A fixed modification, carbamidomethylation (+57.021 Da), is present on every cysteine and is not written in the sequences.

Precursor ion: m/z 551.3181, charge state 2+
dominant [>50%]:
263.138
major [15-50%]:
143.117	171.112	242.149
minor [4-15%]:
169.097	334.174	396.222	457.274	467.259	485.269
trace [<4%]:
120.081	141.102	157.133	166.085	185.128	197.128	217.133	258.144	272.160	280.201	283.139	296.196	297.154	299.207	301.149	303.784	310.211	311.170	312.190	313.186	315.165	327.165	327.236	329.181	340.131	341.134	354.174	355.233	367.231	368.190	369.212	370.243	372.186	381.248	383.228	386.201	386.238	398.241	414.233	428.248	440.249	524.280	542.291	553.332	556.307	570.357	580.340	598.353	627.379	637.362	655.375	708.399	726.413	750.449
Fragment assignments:
166.085 y1
263.138 y2
334.174 y3
171.112 b2
242.149 b3
355.233 b4
598.353 b7
655.375 b8
580.340 b7-H2O
637.362 b8-H2O
750.449 b9-H2O
143.117 a2
327.236 a4
570.357 a7
627.379 a8
141.102 int AP-CO
157.133 int IA-CO
169.097 int AP
185.128 int IA
258.144 int ISG
272.160 int AIS
301.149 int SGVG
329.181 int AISG
120.081 immonium F
Interpretation: GIAISGVGLAPF [99%]
Elemental formula: C52H84N12O14
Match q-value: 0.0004
Protein: Cholinesterase 2-like (LOC116287340, A0A6P8HBK9)
Precursor neutral mass: 1100.622 Da
Termini: one end was not made by the enzyme

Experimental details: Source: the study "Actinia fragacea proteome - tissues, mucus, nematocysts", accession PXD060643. The sample analysed here came from Actinia fragacea. The proteins underwent trypsin digestion. Spectra were acquired by HCD fragmentation; the instrument was Q Exactive HF.